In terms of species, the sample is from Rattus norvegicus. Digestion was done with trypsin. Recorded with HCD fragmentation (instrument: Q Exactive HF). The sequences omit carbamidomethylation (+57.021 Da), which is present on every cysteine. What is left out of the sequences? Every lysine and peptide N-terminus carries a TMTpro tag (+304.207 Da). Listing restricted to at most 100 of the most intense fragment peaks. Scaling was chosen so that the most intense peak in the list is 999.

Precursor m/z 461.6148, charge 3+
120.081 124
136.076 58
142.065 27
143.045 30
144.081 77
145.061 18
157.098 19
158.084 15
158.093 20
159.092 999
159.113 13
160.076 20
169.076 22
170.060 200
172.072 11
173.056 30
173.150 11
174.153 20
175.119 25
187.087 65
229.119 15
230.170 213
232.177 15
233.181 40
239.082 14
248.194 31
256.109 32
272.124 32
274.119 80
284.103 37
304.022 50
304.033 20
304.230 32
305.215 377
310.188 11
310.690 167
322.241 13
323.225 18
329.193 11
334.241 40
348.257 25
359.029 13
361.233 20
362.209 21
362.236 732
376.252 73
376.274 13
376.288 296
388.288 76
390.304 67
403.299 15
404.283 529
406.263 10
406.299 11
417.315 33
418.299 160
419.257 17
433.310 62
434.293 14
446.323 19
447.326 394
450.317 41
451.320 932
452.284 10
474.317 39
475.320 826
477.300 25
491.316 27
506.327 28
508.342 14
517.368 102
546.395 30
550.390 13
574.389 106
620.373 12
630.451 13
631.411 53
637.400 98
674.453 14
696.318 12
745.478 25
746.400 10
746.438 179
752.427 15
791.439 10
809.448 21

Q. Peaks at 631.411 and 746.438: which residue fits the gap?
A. The difference is 115.027, which corresponds to aspartate (D), residue mass 115.027.

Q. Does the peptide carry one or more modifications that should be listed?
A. No, there is none to report.

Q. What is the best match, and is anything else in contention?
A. GIVGDWK
Est. probability: 99%

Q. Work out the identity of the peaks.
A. {"internal-GD-CO": 145.061, "internal-VG": 157.098, "Imm-W": 159.092, "internal-GD": 173.056, "internal-VGD": 272.124, "whole tag": 305.215, "y2-NH3 2+": 310.690, "a1": 334.241, "b1": 362.236, "y1-H2O": 433.310, "y1-NH3": 434.293, "a2": 447.326, "y1": 451.320, "b2": 475.320, "a3": 546.395, "b3": 574.389, "y2-NH3": 620.373, "b4": 631.411, "y2": 637.400, "b5": 746.438, "y3": 752.427, "y4-H2O": 791.439, "y4": 809.448}

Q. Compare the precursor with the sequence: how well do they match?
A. A theoretical m/z of 461.6144 puts the error at +0.8 ppm.

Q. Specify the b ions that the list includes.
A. b1, b2, b3, b4 and b5.

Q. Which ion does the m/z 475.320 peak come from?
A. What appears at m/z 475.320 is b2, namely the first 2 residues (GI), charge 1+.